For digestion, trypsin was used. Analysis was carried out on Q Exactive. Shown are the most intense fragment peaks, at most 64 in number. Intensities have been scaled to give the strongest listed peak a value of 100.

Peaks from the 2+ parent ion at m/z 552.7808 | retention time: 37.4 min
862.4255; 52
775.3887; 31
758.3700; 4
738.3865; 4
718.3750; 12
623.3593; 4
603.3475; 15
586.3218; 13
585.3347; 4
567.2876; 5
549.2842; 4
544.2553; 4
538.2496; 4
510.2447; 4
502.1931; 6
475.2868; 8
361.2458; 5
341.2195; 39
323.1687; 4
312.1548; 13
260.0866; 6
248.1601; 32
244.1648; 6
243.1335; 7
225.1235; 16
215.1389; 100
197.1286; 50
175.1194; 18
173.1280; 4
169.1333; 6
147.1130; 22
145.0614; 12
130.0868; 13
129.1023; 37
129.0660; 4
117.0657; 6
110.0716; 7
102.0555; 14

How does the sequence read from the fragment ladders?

Precursor neutral mass is 1103.547 Da (m/z 552.7808, charge state 2+).

The y series goes from the C-terminus, and its starting value is water plus a proton (19.018):
y1 147.1130: +128.0952 = K
y2 248.1601: +101.0471 = T
y3 361.2458: +113.0857 = L/I
y4 475.2868: +114.0410 = N
y5 603.3475: +128.0607 = Q
y6 718.3750: +115.0275 = D
y7 775.3887: +57.0137 = G
y8 862.4255: +87.0368 = S
From the final y ion to the whole peptide (MH+): 242.13 = a gap that could be E + L/I, or K + N

That gives {242.13}SGDQNLTK; these steps do not settle the rest. L = Leu or Ile.

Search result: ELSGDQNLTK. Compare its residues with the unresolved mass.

The gap of 242.13 is EL, calculated 242.127.
Peptide mass: 1103.546 Da (calculated).

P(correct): 99%
Peak assignments: a(2) (215.1389), y(8) (862.4255), y(1)-H2O (129.1023), y(2) (248.1601), y(7) (775.3887), y(1) (147.1130), b(2)-H2O (225.1235), y(5) (603.3475), a(1) (102.0555), y(1)-NH3 (130.0868), b(3)-H2O (312.1548), y(5)-NH3 (586.3218), y(6) (718.3750), SG internal (145.0614), y(4) (475.2868), b(2) (243.1335), SG-CO internal (117.0657), SGD internal (260.0866), y(3) (361.2458), y(5)-H2O (585.3347), y(7)-NH3 (758.3700)